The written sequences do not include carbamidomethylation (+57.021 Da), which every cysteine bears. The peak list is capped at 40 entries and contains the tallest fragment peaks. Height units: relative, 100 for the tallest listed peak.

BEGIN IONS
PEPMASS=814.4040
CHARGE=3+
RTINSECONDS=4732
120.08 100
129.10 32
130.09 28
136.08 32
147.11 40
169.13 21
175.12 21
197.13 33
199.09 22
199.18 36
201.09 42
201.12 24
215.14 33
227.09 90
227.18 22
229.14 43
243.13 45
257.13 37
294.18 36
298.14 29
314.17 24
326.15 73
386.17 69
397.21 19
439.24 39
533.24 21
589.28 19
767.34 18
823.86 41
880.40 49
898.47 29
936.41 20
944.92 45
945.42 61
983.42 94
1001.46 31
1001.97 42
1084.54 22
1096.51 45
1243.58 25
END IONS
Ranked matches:
#1 IGVLLELNCETDFVSRGDEFK | 60%
Peaks accounted for: Imm-F (120.08), y1-H2O (129.10), y1-NH3 (130.09), y1 (147.11), y2 (294.18), y5²⁺ (298.14), y9 (1084.54)

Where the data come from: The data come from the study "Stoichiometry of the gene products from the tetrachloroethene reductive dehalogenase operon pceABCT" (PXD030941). Biological source: Dehalobacter restrictus. Protease: trypsin. Spectra were recorded on Orbitrap Exploris 480 using HCD fragmentation.